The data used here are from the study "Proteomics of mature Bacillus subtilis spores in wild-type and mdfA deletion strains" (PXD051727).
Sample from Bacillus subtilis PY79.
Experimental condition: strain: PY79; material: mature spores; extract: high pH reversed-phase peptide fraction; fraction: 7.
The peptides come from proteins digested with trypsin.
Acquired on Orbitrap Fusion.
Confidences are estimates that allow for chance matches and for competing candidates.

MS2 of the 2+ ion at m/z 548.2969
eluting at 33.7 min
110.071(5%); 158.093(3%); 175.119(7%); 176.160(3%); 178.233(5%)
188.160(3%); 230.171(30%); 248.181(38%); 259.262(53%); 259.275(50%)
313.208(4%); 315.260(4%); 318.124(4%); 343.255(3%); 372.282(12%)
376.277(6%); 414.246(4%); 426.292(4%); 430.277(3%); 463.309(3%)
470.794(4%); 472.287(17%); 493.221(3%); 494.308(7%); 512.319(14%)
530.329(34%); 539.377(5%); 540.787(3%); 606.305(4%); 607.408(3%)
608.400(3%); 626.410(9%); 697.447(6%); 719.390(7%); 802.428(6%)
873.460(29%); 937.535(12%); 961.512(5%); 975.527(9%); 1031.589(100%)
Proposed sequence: (tmt)-M(ox)ILSAC(cam)R
Reliability: 90%
Competing matches: nothing close
Mods: a TMT 6/10/11-plex tag on the N-terminus, oxidation on M1 and carbamidomethylation on C6 | Calculated mass: 1094.5779 Da | Mass error: +1.2 ppm | Matched intensity: 19% | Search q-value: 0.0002 | Protein: Large ribosomal subunit protein uL2 (rplB, P42919) | Protein positions: 183-189
Fragment matches: 158.093 -> y1-17, 175.119 -> y1, 230.171 -> intact tag, 318.124 -> y2-17, 426.292 -> b2-64, 472.287 -> b2-18, 493.221 -> y4, 539.377 -> b3-64, 606.305 -> y5, 626.410 -> b4-64, 697.447 -> b5-64, 719.390 -> y6